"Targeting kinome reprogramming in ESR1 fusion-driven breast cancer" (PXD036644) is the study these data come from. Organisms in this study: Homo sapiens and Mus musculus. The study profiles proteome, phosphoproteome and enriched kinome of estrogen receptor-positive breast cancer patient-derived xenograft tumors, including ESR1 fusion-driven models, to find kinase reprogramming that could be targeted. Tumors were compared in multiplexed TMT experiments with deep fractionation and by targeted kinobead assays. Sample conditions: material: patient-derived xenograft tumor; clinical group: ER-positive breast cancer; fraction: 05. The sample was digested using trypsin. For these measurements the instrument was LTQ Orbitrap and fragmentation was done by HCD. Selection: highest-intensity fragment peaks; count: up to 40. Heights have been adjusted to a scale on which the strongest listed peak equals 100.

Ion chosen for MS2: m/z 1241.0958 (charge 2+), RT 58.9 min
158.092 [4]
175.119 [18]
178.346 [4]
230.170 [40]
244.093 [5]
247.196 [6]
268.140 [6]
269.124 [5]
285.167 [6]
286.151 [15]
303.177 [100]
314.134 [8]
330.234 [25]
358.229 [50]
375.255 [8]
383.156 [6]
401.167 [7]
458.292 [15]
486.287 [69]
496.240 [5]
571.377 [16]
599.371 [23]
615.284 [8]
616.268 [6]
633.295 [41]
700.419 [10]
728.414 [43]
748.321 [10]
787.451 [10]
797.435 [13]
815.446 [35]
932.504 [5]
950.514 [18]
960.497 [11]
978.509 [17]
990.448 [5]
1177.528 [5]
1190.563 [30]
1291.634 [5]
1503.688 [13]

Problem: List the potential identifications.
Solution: [+229.1629]-QQIESYPTDSILEDQSDQR - near certain, 99%

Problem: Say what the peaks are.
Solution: y1 at 175.119; y2 at 303.177; y5 at 633.295; y6 at 748.321; y8 at 990.448; y10 at 1190.563; y13 at 1503.688; b1 at 358.229; b2 at 486.287; b3 at 599.371; b4 at 728.414; b5 at 815.446; b6 at 978.509; b9 at 1291.634; y1-NH3 at 158.092; y2-H2O at 285.167; y2-NH3 at 286.151; y5-H2O at 615.284; y5-NH3 at 616.268; b5-H2O at 797.435; b6-H2O at 960.497; a1 at 330.234; a2 at 458.292; a3 at 571.377; a4 at 700.419; a5 at 787.451; a6 at 950.514; int DQ at 244.093; int PTD at 314.134; int PTDS at 401.167; intact tag at 230.170

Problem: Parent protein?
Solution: SWI/SNF-related matrix-associated actin-dependent regulator of chromatin subfamily B member 1 (SMARCB1, Q12824, Homo sapiens), residues 243 to 261 (shared; other genes: 1).